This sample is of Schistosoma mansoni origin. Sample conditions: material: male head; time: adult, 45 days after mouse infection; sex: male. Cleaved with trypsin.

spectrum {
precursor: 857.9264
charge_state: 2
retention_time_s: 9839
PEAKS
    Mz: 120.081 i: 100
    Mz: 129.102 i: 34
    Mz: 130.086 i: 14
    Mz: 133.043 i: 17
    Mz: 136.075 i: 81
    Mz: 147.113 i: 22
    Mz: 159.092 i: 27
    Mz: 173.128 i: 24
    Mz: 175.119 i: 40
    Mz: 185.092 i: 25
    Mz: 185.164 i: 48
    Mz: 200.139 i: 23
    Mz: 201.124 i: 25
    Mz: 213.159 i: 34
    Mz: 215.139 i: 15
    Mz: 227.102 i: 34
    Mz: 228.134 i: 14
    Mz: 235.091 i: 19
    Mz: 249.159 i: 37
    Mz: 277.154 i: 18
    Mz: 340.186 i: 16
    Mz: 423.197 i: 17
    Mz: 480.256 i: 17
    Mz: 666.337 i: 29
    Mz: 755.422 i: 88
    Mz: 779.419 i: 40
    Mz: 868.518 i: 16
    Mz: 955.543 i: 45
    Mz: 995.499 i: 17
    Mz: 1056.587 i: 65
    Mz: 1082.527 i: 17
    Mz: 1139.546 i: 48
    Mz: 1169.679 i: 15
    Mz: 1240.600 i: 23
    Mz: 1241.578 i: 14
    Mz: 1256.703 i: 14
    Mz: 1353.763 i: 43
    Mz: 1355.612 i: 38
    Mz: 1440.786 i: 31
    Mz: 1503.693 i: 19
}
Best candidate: VLFDTGSIDTWFASR - 0.99
Precursor error: +1.2 ppm | Share of listed intensity explained: 35% | From protein: Subfamily A1A unassigned peptidase (A01 family) (A0A3Q0KM40) | Protein's organism: Schistosoma mansoni | Measured neutral mass: 1713.838 Da | Order taken from the database: V1-L2, I8-T10, F12-S14
Assigned peaks: [(120.081, "imm(F)"), (159.092, "imm(W)"), (175.119, "y1"), (185.164, "a2"), (213.159, "b2"), (480.256, "y4"), (666.337, "y5"), (995.499, "y8"), (1082.527, "y9"), (1139.546, "y10"), (1240.600, "y11"), (1355.612, "y12")]